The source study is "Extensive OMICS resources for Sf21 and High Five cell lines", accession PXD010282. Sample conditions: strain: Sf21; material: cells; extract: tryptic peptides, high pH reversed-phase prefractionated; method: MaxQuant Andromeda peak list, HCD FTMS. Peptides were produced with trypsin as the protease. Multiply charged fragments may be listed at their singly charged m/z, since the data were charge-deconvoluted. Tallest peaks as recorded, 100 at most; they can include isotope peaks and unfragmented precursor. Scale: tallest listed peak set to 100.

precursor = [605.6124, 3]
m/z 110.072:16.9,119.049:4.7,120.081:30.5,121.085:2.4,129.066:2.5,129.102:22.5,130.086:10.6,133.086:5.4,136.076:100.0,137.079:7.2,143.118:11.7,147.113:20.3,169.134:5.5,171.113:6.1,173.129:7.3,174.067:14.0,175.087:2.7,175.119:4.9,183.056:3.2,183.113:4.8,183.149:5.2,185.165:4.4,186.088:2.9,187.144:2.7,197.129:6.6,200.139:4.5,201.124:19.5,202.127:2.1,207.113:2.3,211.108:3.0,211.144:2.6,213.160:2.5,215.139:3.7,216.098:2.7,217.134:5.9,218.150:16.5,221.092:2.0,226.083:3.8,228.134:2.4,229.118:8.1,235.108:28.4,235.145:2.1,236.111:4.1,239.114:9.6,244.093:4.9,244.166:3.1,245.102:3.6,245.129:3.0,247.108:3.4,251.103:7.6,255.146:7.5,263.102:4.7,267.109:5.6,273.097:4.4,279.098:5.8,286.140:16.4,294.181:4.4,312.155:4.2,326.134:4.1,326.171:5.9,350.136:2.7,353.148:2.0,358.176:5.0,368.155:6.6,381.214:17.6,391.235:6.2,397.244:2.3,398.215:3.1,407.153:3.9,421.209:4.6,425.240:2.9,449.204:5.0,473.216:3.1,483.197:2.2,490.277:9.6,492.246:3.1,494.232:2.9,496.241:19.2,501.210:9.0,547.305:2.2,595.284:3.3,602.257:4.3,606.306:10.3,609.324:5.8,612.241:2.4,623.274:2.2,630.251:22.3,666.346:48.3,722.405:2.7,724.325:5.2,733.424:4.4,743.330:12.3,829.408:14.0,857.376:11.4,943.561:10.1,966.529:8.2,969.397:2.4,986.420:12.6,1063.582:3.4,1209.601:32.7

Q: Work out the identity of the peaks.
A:
m/z 147.113: y1 +K
m/z 218.150: y2 +A
m/z 381.214: y3 +Y
m/z 496.241: y4 +D
m/z 609.324: y5 +I
m/z 666.346: y6 +G
m/z 829.408: y7 +Y
m/z 263.102: b2 +DF
m/z 501.210: b4 +TH
m/z 630.251: b5 +E
m/z 743.330: b6 +L
m/z 857.376: b7 +N
m/z 986.420: b8 +E
m/z 129.102: y1-H2O
m/z 130.086: y1-NH3
m/z 200.139: y2-H2O
m/z 201.124: y2-NH3
m/z 483.197: b4-H2O
m/z 612.241: b5-H2O
m/z 969.397: b8-NH3
m/z 235.108: a2
m/z 473.216: a4
m/z 602.257: a5
m/z 143.118: internal-GI-CO
m/z 171.113: internal-GI
m/z 216.098: internal-NE-CO
m/z 221.092: internal-YG
m/z 226.083: internal-NE-H2O
m/z 228.134: internal-LN
m/z 229.118: internal-ID
m/z 239.114: internal-TH
m/z 244.093: internal-NE
m/z 251.103: internal-DY-CO
m/z 267.109: internal-HE
m/z 279.098: internal-DY
m/z 286.140: internal-GID
m/z 350.136: internal-EYG
m/z 368.155: internal-THE
m/z 449.204: internal-YGID
m/z 110.072: imm H
m/z 120.081: imm F
m/z 136.076: imm Y
m/z 121.085: imm F iso1
m/z 137.079: imm Y iso1
m/z 202.127: y2-NH3 iso1
m/z 236.111: a2 iso1

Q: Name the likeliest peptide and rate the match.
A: DFTHELNEYGIDYAK
Assignment confidence: 0.99

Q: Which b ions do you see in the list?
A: b2, b4, b5, b6, b7 and b8.

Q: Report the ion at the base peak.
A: m/z 136.076 is labelled imm Y, which refers to the immonium ion of tyrosine.

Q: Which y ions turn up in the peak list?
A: y1, y2, y3, y4, y5, y6 and y7.

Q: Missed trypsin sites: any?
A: Missed cleavages: none.